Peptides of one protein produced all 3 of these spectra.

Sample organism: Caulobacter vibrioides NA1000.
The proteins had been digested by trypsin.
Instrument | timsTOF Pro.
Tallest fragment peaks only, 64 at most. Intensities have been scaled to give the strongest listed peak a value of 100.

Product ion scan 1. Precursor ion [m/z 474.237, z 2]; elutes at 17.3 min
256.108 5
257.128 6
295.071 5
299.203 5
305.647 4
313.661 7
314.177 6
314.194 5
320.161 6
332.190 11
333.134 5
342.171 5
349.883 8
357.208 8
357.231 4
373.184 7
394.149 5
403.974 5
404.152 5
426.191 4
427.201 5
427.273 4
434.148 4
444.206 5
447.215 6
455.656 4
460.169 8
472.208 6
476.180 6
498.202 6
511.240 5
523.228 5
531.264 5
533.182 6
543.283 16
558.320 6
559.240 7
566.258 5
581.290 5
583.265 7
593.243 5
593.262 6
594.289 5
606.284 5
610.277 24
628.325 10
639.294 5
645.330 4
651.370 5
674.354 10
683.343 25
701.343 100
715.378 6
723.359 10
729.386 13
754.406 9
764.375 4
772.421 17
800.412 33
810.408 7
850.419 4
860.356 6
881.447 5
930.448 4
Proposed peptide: KIDDATGVE (confidence 85%)
Interpreted peaks: 357.21: b(3) | 543.28: b(5) | 701.34: b(7) | 800.41: b(8) | 313.66: b(6)-H2O 2+ | 683.34: b(7)-H2O | 342.17: b(7)-H2O 2+ | 772.42: a(8)

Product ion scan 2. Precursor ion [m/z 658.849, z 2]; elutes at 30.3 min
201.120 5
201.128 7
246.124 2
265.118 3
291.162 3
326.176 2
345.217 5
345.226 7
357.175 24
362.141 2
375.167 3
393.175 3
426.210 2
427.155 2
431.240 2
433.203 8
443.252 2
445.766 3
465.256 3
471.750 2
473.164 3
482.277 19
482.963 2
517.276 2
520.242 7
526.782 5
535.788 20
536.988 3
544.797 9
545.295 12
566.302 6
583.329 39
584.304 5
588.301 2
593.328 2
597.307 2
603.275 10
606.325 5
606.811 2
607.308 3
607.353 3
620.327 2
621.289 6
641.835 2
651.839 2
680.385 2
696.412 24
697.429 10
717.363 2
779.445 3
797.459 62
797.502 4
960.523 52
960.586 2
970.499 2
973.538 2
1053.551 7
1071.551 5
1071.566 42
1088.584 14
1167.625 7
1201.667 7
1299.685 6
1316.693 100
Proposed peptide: DIQYTITHGIR (confidence 99%)
Interpreted peaks: 345.23: y(3) | 482.28: y(4) | 583.33: y(5) | 696.41: y(6) | 797.46: y(7) | 960.52: y(8) | 1088.58: y(9) | 544.80: y(9) 2+ | 1201.67: y(10) | 357.18: b(3) | 520.24: b(4) | 621.29: b(5) | 465.26: y(4)-NH3 | 566.30: y(5)-NH3 | 779.45: y(7)-H2O | 1071.55: y(9)-NH3 | 535.79: y(9)-H2O 2+ | 603.28: b(5)-H2O | 201.12: a(2) | 1316.69: precursor | 265.12: internal YT | 375.17: internal QYT-H2O | 393.18: internal QYT

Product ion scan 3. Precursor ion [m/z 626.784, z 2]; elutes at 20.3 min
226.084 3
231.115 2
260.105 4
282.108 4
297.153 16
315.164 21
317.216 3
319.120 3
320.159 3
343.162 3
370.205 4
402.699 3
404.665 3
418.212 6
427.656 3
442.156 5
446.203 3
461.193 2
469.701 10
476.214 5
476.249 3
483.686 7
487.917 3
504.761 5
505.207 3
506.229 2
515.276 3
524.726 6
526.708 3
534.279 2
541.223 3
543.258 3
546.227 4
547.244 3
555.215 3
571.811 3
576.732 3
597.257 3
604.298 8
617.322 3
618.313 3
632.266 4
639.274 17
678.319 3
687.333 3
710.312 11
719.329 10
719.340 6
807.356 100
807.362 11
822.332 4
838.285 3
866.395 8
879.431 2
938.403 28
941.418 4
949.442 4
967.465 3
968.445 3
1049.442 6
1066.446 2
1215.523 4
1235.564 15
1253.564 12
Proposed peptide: VSQMPAYGRDE (confidence 99%)
Interpreted peaks: 476.21: y(4) | 639.27: y(5) | 710.31: y(6) | 807.36: y(7) | 938.40: y(8) | 469.70: y(8) 2+ | 1066.45: y(9) | 315.16: b(3) | 446.20: b(4) | 543.26: b(5) | 461.19: y(8)-NH3 2+ | 1049.44: y(9)-NH3 | 524.73: y(9)-H2O 2+ | 297.15: b(3)-H2O | 418.21: a(4)

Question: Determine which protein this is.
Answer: Cbb3-type cytochrome c oxidase subunit (ccoP, A0A0H3C806).

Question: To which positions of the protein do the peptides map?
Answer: KIDDATGVE (5-13), DIQYTITHGIR (151-161), VSQMPAYGRDE (169-179).

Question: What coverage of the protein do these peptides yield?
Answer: 11% coverage, from 31 of 288 residues.